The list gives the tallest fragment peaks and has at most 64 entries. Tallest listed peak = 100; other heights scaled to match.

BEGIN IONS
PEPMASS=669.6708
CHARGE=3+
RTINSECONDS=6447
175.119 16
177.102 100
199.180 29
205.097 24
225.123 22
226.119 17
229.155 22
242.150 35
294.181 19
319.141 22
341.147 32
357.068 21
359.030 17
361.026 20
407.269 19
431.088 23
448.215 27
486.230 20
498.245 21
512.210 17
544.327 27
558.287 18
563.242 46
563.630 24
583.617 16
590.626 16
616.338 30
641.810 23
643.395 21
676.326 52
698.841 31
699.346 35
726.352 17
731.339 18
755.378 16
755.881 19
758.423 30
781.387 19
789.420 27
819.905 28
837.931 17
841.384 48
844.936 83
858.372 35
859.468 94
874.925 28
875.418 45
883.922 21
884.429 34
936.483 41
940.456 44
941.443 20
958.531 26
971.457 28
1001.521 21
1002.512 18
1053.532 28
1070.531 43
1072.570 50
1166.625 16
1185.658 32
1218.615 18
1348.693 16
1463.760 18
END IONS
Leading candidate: GFNPQDYLNVTDVHLFK (confidence 99%)
Mods: none | Calculated mass: 2005.9898 Da | Protein: Coagulation factor XIII A chain (F13A1, A0A8D0SF31) | Location: 42-58 | Organism: Sus scrofa | Precursor neutral mass: 2005.991 Da | Order not fixed by the main ion series: G1-F2, P4-Q5, D6-Y7, F16-K17
Fragment matches: a2 at 177.102, y7 at 859.468, y14²⁺ at 844.936, y9 at 1072.570, y10 at 1185.658, int(PQD) at 341.147, y6 at 758.423, y4 at 544.327, y8 at 958.531, b2 at 205.097, y14³⁺ at 563.630, b3 at 319.141, y5 at 643.395, y3 at 407.269, y2 at 294.181, y12 at 1463.760, int(PQDYLN) at 731.339

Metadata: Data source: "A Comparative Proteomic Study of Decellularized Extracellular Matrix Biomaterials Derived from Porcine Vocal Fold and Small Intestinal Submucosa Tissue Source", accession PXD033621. The sample derives from Sus scrofa. The sample: material: vocal fold; treatment: decellularized. Enzyme: trypsin. Mass spectrometer used: Orbitrap Fusion.